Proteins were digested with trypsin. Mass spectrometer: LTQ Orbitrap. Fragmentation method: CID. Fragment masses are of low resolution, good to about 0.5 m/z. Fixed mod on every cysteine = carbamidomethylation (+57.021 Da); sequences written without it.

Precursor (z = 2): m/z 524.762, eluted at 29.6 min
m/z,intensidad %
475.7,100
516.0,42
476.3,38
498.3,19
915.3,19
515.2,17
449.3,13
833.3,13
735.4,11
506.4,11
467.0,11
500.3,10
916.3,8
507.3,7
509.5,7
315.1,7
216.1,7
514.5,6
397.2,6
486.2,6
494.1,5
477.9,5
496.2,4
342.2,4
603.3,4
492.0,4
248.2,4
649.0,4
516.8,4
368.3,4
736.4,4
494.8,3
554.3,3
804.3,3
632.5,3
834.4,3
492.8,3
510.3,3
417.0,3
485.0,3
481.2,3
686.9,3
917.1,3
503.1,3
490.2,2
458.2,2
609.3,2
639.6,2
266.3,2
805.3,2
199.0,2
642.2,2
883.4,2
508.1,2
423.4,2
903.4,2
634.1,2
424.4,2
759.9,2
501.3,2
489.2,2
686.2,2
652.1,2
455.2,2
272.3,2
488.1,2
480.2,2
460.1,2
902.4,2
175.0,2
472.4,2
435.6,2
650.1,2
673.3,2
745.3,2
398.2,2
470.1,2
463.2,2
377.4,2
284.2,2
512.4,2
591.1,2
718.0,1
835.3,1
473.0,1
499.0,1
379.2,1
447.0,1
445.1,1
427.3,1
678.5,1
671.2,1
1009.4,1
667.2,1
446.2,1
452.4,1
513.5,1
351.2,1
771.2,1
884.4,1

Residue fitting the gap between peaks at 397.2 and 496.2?
Spacing 99.0 -> valine (V), residue mass 99.1.

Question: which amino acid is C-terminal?
The residue is lysine (K).

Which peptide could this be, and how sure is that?
SQGS[+79.9663]LVLHK [99%]

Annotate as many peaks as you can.
397.2 = y3 | 496.2 = y4 | 609.3 = y5 | 833.3 = y7 | 216.1 = b2 | 735.4 = y7-H3PO4 | 199.0 = b2-NH3 | 342.2 = b4-H3PO4 | 455.2 = b5-H3PO4 | 554.3 = b6-H3PO4 | 634.1 = b6-H2O | 804.3 = b8-H3PO4 | 475.7 = precursor-H3PO4++ | 516.0 = precursor-H2O++ | 398.2 = y3 isotope | 736.4 = y7-H3PO4 isotope | 834.4 = y7 isotope

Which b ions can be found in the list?
b2.

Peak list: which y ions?
y3, y4, y5 and y7.

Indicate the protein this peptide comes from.
Ras-related protein Ral-B (Ralb, Q9JIW9), residues 8 to 16.

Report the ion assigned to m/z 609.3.
Peak m/z 609.3 -> y5: the last 5 residues (LVLHK), charge 1+.